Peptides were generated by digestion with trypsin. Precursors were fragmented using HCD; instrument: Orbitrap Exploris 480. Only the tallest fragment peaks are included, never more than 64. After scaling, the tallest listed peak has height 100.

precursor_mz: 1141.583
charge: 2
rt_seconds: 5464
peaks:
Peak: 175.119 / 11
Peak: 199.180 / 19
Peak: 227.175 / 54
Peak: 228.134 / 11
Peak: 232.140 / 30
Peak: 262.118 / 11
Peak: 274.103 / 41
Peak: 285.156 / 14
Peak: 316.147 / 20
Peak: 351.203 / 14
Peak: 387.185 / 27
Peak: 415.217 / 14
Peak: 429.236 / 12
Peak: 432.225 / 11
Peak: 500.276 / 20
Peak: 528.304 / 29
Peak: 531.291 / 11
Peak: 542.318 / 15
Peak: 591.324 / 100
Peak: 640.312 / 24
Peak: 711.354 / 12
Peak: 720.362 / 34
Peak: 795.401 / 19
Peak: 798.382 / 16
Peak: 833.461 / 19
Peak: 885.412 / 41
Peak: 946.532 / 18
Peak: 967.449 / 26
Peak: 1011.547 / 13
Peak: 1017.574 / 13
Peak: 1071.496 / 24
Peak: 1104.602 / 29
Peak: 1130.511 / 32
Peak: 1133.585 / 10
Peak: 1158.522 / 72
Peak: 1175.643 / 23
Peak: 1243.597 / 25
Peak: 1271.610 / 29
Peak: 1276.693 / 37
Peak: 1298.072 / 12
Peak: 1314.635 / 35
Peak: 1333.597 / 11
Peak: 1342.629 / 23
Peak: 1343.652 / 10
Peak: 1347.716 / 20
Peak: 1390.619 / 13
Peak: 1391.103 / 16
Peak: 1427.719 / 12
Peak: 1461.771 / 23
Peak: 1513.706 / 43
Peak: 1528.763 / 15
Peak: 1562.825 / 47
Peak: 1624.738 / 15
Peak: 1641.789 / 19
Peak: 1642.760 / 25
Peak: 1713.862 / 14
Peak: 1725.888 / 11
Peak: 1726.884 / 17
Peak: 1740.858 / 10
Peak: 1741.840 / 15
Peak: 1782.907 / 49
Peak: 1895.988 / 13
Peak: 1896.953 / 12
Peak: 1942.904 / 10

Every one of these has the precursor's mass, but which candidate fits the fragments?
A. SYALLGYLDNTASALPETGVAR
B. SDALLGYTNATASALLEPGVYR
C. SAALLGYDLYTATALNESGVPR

Which one? B, SDALLGYTNATASALLEPGVYR. The b and y ions that match come to 1 for A, 18 for B and 1 for C.

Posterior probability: 99%
Peaks accounted for: y1 at 175.119; b3 at 274.103; b4 at 387.185; b5 at 500.276; y5 at 591.324; b7 at 720.362; y7 at 833.461; y8 at 946.532; y9 at 1017.574; y10 at 1104.602; y11 at 1175.643; y12 at 1276.693; y13 at 1347.716; y14 at 1461.771; b16 at 1562.825; y16 at 1725.888; y16 M+1 at 1726.884; y17 at 1782.907; y18 at 1895.988